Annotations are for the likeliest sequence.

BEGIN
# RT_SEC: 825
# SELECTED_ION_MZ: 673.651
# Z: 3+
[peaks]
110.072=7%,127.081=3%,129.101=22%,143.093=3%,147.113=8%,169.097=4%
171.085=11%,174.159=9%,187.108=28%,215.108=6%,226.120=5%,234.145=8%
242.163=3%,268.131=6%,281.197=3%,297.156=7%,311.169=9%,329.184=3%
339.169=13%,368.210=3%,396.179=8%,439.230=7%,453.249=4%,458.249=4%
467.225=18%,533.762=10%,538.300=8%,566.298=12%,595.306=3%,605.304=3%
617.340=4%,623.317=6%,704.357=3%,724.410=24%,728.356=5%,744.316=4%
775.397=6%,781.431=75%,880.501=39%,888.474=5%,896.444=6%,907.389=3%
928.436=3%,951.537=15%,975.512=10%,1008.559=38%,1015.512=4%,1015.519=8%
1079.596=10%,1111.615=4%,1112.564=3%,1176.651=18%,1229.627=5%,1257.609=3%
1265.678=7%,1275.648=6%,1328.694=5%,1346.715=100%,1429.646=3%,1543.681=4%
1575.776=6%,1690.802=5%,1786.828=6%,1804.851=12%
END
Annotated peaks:
m/z 110.072: Imm-H
m/z 129.101: y1-18
m/z 147.113: y1
m/z 187.108: a2
m/z 234.145: y2
m/z 704.357: y6
m/z 744.316: b7
m/z 775.397: y7
m/z 888.474: y8
m/z 907.389: b8
m/z 975.512: y9
m/z 1112.564: y10
m/z 1257.609: y11-18
m/z 1275.648: y11
m/z 1429.646: b13
m/z 1543.681: b14
m/z 1575.776: y14
m/z 1690.802: y15
m/z 1786.828: y16-18
m/z 1804.851: y16
Proposed sequence: DVNDGKDYHSLANNLESK
Assignment confidence: confident, 99%
Runners-up: nothing close
Modified residues: none | Chemical formula: C84H131N25O33 | Theoretical neutral mass: 2017.9341 Da | Matched intensity: 22% | Backbone bonds with an ion: 13 of 17 | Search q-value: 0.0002 | Order not shown by the fragments: D1-V2, G5-D7, L15-E16

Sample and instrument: The enzyme used for digestion was trypsin.